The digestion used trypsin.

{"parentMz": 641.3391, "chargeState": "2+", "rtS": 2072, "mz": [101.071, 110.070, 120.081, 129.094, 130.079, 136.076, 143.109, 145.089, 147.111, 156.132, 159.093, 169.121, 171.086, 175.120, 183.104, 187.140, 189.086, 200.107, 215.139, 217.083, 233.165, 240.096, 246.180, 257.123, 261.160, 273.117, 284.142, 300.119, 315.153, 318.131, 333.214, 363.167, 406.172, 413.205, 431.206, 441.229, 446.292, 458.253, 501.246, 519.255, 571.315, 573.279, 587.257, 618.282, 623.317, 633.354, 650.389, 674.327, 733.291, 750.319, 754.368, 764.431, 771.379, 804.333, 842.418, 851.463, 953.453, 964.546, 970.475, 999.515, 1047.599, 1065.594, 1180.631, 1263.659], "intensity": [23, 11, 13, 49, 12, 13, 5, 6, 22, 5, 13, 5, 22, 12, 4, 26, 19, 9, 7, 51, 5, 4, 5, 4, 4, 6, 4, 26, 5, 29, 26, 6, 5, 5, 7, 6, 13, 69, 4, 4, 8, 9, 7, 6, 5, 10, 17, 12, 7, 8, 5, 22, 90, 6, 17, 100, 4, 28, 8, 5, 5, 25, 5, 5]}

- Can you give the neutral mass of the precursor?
  1280.664 Da, where the mass equals 2 times (m/z − 1.00728).

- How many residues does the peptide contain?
  Its length is 12 residues.

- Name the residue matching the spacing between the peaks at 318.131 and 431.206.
  Subtraction gives 113.075, which matches the residue mass of leucine or isoleucine (L/I) (113.084).

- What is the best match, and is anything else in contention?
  {"TDTLSNGFISVK": 0.99}

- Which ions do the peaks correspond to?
  y1 at 147.111, y2 at 246.180, y3 at 333.214, y4 at 446.292, y6 at 650.389, y7 at 764.431, y8 at 851.463, y9 at 964.546, y10 at 1065.594, y11 at 1180.631, b2 at 217.083, b3 at 318.131, b4 at 431.206, y6-NH3 at 633.354, y10-H2O at 1047.599, b3-H2O at 300.119, b4-H2O at 413.205, a2 at 189.086, int(TL) at 215.139, int(FI-CO) at 233.165, int(FI) at 261.160, int(SNGF) at 406.172, imm(F) at 120.081